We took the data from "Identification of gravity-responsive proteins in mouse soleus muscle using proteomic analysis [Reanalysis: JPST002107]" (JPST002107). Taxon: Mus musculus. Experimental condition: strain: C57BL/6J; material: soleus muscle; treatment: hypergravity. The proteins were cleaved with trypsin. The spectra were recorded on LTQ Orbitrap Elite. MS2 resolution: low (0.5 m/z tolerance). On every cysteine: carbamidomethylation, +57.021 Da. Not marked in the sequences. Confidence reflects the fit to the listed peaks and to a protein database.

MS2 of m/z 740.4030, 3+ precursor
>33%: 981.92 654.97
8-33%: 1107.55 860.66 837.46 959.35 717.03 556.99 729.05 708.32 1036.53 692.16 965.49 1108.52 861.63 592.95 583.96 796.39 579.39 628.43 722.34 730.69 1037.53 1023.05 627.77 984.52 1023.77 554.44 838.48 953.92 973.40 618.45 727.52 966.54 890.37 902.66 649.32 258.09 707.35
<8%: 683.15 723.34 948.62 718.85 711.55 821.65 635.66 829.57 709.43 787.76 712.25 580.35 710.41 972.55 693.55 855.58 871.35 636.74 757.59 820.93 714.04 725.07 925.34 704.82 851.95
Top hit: AENALDVAAEKGHWVILQVR (prob. 99%)
Formula: C99H159N29O29
Monoisotopic mass: 2218.1859 Da
Error: +0.6 ppm
Explained intensity: 27%
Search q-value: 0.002
Protein: Dynein axonemal heavy chain 17 (Dnah17, Q69Z23)
Location: 3902-3921
Organism: Mus musculus
Measured neutral mass: 2218.187 Da
Cleavage: one end was not made by the enzyme
Residues whose order the peaks leave open: E2-A9, G12-W14, I16-Q18
Fragment matches:
  628.43 y(5)
  727.52 y(6)
  1107.55 y(9)
  554.44 y(9) 2+
  618.45 y(10) 2+
  683.15 y(11) 2+
  717.03 y(19) 3+
  855.58 b(9)
  984.52 b(10)
  556.99 b(11) 2+
  796.39 b(15) 2+
  973.40 b(18) 2+
  1023.05 b(19) 2+
  851.95 y(15)-H2O 2+
  837.46 b(9)-H2O
  838.48 b(9)-H2O iso1
  1108.52 y(9) iso1